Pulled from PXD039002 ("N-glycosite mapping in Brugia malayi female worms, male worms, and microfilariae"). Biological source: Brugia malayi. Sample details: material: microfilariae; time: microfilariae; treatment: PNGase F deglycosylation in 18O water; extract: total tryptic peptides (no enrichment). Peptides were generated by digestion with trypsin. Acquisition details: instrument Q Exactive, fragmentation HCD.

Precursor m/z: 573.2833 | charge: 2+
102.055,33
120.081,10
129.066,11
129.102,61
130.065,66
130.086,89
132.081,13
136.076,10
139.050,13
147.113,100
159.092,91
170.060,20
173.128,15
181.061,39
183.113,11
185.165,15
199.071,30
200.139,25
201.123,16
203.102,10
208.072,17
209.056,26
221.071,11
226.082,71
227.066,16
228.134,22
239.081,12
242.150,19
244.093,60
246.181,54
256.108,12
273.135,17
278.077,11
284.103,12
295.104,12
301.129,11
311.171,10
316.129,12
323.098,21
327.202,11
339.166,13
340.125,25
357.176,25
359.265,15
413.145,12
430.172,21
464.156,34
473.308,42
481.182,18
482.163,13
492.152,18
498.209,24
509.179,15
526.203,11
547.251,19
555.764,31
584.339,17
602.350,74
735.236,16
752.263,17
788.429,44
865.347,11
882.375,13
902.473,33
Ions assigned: {"y1 +K": 147.113, "y2 +V": 246.181, "y3 +L": 359.265, "y4 +N": 473.308, "y5 +E": 602.350, "y6 +W": 788.429, "y7 +N": 902.473, "b2 +EN": 244.093, "y1-H2O": 129.102, "y1-NH3": 130.086, "y5-H2O": 584.339, "b2-H2O": 226.082, "b2-NH3": 227.066, "b3-H2O": 340.125, "b4-H2O": 526.203, "b7-H2O": 882.375, "a1": 102.055, "internal-NL-CO": 200.139, "internal-NL": 228.134, "internal-NW-CO": 273.135, "internal-NW": 301.129, "internal-WE": 316.129, "internal-NLV": 327.202, "internal-ENL-H2O": 339.166, "internal-ENL": 357.176, "internal-NWE": 430.172, "immonium W": 159.092}
Rank 1: ENNWENLVK
Certainty: 99%
Mods: none
Monoisotopic mass: 1144.5513 Da
Explained intensity: 60%
Cleavages seen: 7 of 8
Protein: Bm7382, isoform b (Bm7382, A0A1I9G0R5)
Organism: Brugia malayi
Observed mass: 1144.552 Da
Order not fixed by the main ion series: E1-N2